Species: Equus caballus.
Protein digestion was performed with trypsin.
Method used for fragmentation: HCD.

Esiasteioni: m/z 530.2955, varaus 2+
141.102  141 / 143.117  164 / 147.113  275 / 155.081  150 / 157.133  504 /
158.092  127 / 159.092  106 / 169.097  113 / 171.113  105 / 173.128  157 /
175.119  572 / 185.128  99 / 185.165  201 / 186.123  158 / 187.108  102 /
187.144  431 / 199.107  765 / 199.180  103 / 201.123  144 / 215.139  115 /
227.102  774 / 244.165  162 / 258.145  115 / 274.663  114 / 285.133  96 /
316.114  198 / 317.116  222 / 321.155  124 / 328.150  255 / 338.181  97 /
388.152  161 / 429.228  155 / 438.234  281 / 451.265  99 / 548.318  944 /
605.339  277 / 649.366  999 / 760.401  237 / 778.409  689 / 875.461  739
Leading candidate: ALPETPLYR
Estimated confidence: firm, 99%
Other possibilities: nothing close
Molecular formula: C49H78N12O14 | Mass error: +0.4 ppm | From protein: Caspase 10 (CASP10, A0A9L0RTV8) | Species: Equus caballus | Observed mass: 1058.576 Da
Marked peaks: y1 (175.119) | y2 (338.181) | y3 (451.265) | y4 (548.318) | y4 2+ (274.663) | y5 (649.366) | y6 (778.409) | y7 (875.461) | y7 2+ (438.234) | b2 (185.128) | y1-NH3 (158.092) | y2-NH3 (321.155) | y6-H2O (760.401) | y7-H2O 2+ (429.228) | a2 (157.133) | int(TP-CO) (171.113) | int(TP) (199.107) | int(PE) (227.102) | int(PET) (328.150)